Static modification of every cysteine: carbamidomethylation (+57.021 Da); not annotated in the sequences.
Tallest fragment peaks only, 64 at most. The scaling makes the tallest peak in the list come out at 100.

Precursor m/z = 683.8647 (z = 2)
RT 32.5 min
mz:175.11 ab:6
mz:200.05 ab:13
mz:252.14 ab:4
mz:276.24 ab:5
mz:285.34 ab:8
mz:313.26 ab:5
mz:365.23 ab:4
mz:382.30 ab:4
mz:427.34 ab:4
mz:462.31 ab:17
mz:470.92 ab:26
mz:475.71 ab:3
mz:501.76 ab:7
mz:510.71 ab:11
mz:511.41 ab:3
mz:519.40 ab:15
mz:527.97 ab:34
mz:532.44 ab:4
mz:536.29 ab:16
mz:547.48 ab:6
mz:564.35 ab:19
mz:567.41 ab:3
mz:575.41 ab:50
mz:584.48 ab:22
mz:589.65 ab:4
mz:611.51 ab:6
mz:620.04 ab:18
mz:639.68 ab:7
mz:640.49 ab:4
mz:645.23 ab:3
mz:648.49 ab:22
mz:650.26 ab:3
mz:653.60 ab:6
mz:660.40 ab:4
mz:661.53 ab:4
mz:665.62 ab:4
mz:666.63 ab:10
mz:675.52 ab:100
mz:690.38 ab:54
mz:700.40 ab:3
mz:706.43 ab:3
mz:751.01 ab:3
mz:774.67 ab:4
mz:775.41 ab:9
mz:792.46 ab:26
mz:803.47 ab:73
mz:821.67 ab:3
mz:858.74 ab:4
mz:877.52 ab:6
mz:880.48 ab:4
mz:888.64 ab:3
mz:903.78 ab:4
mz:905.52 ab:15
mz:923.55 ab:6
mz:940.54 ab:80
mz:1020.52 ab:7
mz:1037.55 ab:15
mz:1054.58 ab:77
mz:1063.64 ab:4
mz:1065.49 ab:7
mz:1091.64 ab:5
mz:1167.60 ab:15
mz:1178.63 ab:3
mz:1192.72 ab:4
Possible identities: {"AGALNHLDIWTR": "near certain, 99%"}
Molecular formula: C61H95N19O17
Monoisotopic mass: 1365.7153 Da
Mass error: -0.4 ppm
Neutral mass: 1365.715 Da
Annotation: y(1) 175.11, y(2) 276.24, y(3) 462.31, y(4) 575.41, y(5) 690.38, y(6) 803.47, y(7) 940.54, y(7) 2+ 470.92, y(8) 1054.58, y(8) 2+ 527.97, y(9) 1167.60, y(9) 2+ 584.48, y(10) 2+ 620.04, y(11) 2+ 648.49, b(3) 200.05, b(4) 313.26, b(5) 427.34, b(6) 564.35, b(8) 792.46, b(9) 905.52, b(10) 1091.64, b(11) 1192.72, y(7)-NH3 923.55, y(8)-NH3 1037.55, b(7)-NH3 660.40, b(8)-NH3 775.41, b(9)-NH3 888.64, a(4) 285.34, a(6) 536.29, a(9) 877.52, a(10) 1063.64

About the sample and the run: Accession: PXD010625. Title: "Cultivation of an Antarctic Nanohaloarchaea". The sample: run type: fraction series; organism: Candidatus Nanohaloarchaeum antarcticus with Halorubrum lacusprofundi (enrichment co-culture); material: cells (whole cell protein extract); extract: SDS-PAGE gel slice, in-gel trypsin digest; fraction: gel slice below 52 kDa. Proteolysis was carried out with trypsin. The instrument used was Orbitrap Fusion Lumos. Fragment tolerance: 0.5 m/z.